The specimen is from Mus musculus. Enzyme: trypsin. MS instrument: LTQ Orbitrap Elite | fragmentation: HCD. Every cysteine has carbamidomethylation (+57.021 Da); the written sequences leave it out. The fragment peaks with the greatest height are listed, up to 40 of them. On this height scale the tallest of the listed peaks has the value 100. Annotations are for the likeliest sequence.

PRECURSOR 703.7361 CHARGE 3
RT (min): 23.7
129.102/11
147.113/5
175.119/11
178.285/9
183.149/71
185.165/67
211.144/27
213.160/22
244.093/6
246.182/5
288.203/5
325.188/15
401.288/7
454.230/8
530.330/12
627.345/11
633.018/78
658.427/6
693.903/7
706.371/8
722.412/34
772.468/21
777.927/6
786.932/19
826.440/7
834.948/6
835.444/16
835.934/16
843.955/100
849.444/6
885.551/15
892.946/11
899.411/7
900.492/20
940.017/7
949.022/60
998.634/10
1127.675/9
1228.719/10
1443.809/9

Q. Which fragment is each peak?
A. 175.119 (y1), 183.149 (int(PI-CO)), 185.165 (a2), 211.144 (int(PI)), 213.160 (b2), 244.093 (int(NE)), 288.203 (y2), 325.188 (int(PIN)), 401.288 (y3), 454.230 (int(PINE)), 530.330 (y4), 633.018 (y17(3+)), 658.427 (y5), 693.903 (y12(2+)), 706.371 (b7-NH3), 722.412 (y13(2+)), 772.468 (y6), 777.927 (y14-H2O(2+)), 786.932 (y14(2+)), 834.948 (y15-H2O(2+)), 835.444 (y15-NH3(2+)), 843.955 (y15(2+)), 885.551 (y7), 900.492 (y16(2+)), 940.017 (y17-H2O(2+)), 949.022 (y17(2+)), 998.634 (y8), 1127.675 (y9), 1228.719 (y10), 1443.809 (y13)

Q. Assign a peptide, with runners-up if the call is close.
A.
- LVPINEGGTTELLNKEILR | 0.99